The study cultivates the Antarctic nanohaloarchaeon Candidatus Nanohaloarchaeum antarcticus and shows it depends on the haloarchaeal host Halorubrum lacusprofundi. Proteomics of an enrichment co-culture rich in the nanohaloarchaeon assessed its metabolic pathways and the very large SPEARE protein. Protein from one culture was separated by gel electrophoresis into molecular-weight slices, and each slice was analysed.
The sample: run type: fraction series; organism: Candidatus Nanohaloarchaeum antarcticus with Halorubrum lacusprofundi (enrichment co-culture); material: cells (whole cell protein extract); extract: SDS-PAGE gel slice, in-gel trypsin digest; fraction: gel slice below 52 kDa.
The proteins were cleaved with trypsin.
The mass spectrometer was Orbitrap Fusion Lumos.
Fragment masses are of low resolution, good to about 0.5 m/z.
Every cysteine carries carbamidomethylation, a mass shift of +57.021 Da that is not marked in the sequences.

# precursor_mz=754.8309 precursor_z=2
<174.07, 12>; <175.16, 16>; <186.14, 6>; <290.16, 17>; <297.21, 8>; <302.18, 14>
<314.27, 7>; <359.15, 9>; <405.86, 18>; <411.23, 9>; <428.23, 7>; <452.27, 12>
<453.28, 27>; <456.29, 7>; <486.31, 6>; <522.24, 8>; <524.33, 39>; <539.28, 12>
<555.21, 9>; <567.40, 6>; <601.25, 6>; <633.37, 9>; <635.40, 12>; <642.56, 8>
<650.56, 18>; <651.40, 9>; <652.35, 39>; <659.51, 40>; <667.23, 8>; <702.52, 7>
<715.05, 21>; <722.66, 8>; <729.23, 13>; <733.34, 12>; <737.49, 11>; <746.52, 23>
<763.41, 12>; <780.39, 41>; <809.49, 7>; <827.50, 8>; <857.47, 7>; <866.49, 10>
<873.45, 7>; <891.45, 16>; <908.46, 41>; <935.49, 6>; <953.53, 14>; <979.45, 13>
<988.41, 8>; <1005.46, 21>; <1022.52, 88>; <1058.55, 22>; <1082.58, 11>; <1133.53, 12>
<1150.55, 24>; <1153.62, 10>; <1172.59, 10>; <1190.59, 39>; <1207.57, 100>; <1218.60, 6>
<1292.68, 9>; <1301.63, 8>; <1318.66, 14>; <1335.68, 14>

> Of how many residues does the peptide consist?
Length: 12 residues.

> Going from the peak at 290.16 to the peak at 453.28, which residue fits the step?
The separation is 163.12, consistent with tyrosine (Y) at residue mass 163.06.

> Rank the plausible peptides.
[Acetyl]-MQGQNQQQAYDR [0.99]

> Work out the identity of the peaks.
174.07 -> b1, 175.16 -> y1, 290.16 -> y2, 302.18 -> b2, 359.15 -> b3, 453.28 -> y3, 524.33 -> y4, 601.25 -> b5, 635.40 -> y5-NH3, 652.35 -> y5, 659.51 -> y11-H2O++, 729.23 -> b6, 763.41 -> y6-NH3, 780.39 -> y6, 857.47 -> b7, 891.45 -> y7-NH3, 908.46 -> y7, 1005.46 -> y8-NH3, 1022.52 -> y8, 1133.53 -> y9-NH3, 1150.55 -> y9, 1190.59 -> y10-NH3, 1207.57 -> y10, 1318.66 -> y11-NH3, 1335.68 -> y11